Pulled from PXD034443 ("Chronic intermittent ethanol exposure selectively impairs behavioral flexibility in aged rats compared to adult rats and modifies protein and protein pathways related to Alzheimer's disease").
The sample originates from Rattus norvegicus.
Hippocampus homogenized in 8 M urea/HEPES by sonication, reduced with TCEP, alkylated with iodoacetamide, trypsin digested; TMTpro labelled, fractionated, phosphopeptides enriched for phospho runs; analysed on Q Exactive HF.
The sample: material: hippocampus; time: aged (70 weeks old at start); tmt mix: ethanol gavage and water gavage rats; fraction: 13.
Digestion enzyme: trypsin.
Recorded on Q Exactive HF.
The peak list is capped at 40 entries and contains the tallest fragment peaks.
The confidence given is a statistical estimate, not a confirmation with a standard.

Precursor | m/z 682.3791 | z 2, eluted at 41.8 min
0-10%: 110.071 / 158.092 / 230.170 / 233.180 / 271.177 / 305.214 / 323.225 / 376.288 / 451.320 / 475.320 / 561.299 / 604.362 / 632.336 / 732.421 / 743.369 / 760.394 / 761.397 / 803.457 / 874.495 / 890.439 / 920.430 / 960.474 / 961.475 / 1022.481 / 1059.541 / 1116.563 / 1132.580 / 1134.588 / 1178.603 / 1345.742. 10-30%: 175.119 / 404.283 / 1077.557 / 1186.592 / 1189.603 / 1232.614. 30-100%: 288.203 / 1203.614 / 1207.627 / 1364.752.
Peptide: [+304.2071]-VAEQAASDLR
Estimated confidence: high, 99%
Precursor mass error: +0.6 ppm; Share of listed intensity explained: 29%; From protein: Myosin heavy chain 14 (Myh14, A0A8I6A9A3); Protein positions: 1598-1607; Organism: Rattus norvegicus; Order taken from the database: S7-D8
Assignments: y(1)-NH3 at 158.092 | y(1) at 175.119 | y(2)-NH3 at 271.177 | y(2) at 288.203 | intact tag at 305.214 | a(1) at 376.288 | b(1) at 404.283 | b(2) at 475.320 | y(5) at 561.299 | b(3) at 604.362 | y(6) at 632.336 | b(4) at 732.421 | y(7)-NH3 at 743.369 | y(7) at 760.394 | b(5) at 803.457 | b(6) at 874.495 | y(9) at 960.474